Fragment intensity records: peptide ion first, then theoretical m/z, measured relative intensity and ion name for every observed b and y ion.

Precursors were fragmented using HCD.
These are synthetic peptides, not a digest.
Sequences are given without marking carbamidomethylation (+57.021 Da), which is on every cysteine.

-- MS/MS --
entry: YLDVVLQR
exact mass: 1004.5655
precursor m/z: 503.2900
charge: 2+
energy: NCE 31
175.119: 24 (y1)
277.155: 14 (b2)
303.178: 6 (y2)
392.182: 19 (b3)
416.262: 15 (y3)
421.758: 1 (y7++)
491.250: 3 (b4)
515.330: 29 (y4)
590.318: 1 (b5)
614.398: 28 (y5)
703.403: 1 (b6)
729.425: 100 (y6)
842.509: 14 (y7)

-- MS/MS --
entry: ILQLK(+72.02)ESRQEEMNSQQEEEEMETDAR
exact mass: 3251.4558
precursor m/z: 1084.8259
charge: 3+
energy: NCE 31
175.119: 93 (y1)
227.175: 26 (b2)
246.156: 63 (y2)
355.234: 77 (b3)
361.183: 23 (y3)
462.231: 49 (y4)
468.318: 26 (b4)
591.273: 20 (y5)
649.359: 20 (b10++)
668.434: 9 (b5)
683.775: 11 (y11++)
713.880: 27 (b11++)
722.314: 44 (y6)
797.477: 2 (b6)
836.422: 13 (b13++)
851.356: 100 (y7)
884.509: 3 (b7)
943.967: 6 (b15++)
980.399: 11 (y8)
1007.997: 26 (b16++)
1040.610: 34 (b8)
1109.442: 33 (y9)
1168.668: 28 (b9)
1238.484: 22 (y10)
1293.022: 20 (y21++)
1297.711: 7 (b10)
1366.543: 26 (y11)
1393.080: 12 (y22++)
1426.754: 11 (b11)
1449.622: 6 (y23++)
1513.651: 14 (y24++)
1557.794: 14 (b12)
1581.633: 12 (y13)
1758.869: 9 (b14)

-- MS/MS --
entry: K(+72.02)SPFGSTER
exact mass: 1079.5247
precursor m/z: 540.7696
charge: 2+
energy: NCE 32
175.119: 56 (y1)
288.155: 26 (b2)
295.153: 1 (b5++)
304.162: 2 (y2)
348.669: 1 (y6++)
385.208: 5 (b3)
389.193: 1 (b7++)
397.196: 43 (y7++)
405.209: 3 (y3)
440.712: 6 (y8++)
492.241: 6 (y4)
549.263: 20 (y5)
676.330: 1 (b6)
696.331: 13 (y6)
793.384: 100 (y7)
880.416: 11 (y8)

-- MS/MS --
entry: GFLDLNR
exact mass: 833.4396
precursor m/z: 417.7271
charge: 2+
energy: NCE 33
175.119: 67 (y1)
205.097: 27 (b2)
259.140: 2 (y4++)
289.162: 12 (y2)
402.246: 85 (y3)
517.273: 97 (y4)
630.357: 100 (y5)

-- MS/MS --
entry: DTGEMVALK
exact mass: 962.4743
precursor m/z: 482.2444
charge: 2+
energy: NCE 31
147.113: 57 (y1)
217.082: 81 (b2)
260.197: 23 (y2)
274.103: 7 (b3)
331.234: 36 (y3)
345.696: 1 (y6++)
403.146: 3 (b4)
424.731: 2 (y8++)
430.302: 19 (y4)
561.343: 40 (y5)
690.385: 16 (y6)
747.407: 100 (y7)
817.376: 2 (b8)